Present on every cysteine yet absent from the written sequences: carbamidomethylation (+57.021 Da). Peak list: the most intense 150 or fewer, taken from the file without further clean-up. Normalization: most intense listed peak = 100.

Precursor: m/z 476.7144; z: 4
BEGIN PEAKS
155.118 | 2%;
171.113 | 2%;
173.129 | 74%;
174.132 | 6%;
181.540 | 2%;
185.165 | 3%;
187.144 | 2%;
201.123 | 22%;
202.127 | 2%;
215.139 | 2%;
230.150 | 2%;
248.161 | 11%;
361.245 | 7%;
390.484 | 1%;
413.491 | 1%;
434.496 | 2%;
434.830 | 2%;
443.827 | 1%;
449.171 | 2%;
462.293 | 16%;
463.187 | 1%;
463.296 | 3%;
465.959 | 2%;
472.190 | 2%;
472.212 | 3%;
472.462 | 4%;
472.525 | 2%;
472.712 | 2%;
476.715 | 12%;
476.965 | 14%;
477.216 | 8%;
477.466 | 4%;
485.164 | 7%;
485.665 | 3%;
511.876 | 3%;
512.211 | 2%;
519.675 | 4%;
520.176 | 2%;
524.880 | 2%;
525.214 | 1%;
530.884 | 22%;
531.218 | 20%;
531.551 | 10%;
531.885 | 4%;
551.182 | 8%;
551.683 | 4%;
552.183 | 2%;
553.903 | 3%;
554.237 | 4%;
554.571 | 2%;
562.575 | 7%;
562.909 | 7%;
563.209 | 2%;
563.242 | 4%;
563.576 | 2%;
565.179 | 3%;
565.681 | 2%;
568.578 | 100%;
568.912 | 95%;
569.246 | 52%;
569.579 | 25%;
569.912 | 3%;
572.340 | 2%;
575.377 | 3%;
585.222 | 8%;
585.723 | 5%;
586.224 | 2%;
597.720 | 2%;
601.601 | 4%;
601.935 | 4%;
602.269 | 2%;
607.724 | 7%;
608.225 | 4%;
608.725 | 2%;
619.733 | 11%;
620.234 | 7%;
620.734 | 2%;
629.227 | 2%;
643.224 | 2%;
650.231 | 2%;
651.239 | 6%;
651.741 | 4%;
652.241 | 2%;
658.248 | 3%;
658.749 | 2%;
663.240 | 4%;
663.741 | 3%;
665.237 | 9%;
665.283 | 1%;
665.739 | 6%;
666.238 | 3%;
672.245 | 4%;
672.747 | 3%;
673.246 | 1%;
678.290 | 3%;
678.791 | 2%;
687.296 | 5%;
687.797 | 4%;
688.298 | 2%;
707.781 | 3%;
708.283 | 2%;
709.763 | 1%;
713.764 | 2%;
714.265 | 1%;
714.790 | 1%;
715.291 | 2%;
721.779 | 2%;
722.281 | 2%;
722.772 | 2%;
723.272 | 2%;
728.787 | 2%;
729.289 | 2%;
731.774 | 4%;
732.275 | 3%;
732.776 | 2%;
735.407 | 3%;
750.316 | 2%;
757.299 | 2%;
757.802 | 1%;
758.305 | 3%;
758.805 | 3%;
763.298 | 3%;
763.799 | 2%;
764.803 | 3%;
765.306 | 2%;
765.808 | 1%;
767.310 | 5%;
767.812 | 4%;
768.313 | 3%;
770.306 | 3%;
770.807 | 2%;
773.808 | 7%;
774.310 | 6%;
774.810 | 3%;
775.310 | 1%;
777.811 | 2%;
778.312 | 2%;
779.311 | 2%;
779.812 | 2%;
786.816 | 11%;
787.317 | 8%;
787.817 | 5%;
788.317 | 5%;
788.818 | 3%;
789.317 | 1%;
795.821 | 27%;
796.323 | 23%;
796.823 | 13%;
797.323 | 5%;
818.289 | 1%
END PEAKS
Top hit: TVIGCSGFHGDCLTLTK plus a calcium ion in place of two protons (+37.947 Da), site not determined [0.90]
Taxon: Homo sapiens | Precursor neutral mass: 1902.828 Da
Ion assignments:
int. IG: 171.113
a2: 173.129
a2 13C: 174.132
int. LT-CO: 187.144
b2: 201.123
b2 13C: 202.127
int. LT: 215.139
y2-H2O: 230.150
y2: 248.161
y3: 361.245
y4: 462.293
y4 13C: 463.296
p-H2O(4+): 472.212
p-NH3(4+): 472.462
p-NH3(4+) 13C: 472.712
p(4+): 476.715
p(4+) 13C: 476.965
p(4+) 13C2: 477.216
p(4+) 13C3: 477.466
y13(3+): 511.876
y13(3+) 13C: 512.211
y14(3+): 530.884
y14(3+) 13C: 531.218
y14(3+) 13C2: 531.551
y14(3+) 13C3: 531.885
y15(3+): 568.578
y15(3+) 13C: 568.912
y15(3+) 13C2: 569.246
y15(3+) 13C3: 569.579
y5: 575.377
b11(2+): 585.222
b11(2+) 13C: 585.723
b11(2+) 13C2: 586.224
y16(3+): 601.601
y16(3+) 13C: 601.935
y16(3+) 13C2: 602.269
b12(2+): 665.237
b12(2+) 13C: 665.739
b12(2+) 13C2: 666.238
y12-H2O(2+): 678.290
y12-H2O(2+) 13C: 678.791
y12(2+): 687.296
y12(2+) 13C: 687.797
y12(2+) 13C2: 688.298
b13(2+): 721.779
b13(2+) 13C: 722.281
y6: 735.407
y13-H2O(2+): 758.305
y13-H2O(2+) 13C: 758.805
b14-H2O(2+): 763.298
b14-H2O(2+) 13C: 763.799
y13(2+): 767.310
y13(2+) 13C: 767.812
y13(2+) 13C2: 768.313
y14-H2O(2+): 786.816
y14-H2O(2+) 13C: 787.317
y14-H2O(2+) 13C2: 787.817
y14-H2O(2+) 13C3: 788.317
y14(2+): 795.821
y14(2+) 13C: 796.323
y14(2+) 13C2: 796.823
y14(2+) 13C3: 797.323

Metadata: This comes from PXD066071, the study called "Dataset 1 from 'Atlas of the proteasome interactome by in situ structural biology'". The sample originates from Homo sapiens. Protein digestion was performed with trypsin. Tandem mass spectra were obtained on Orbitrap Eclipse.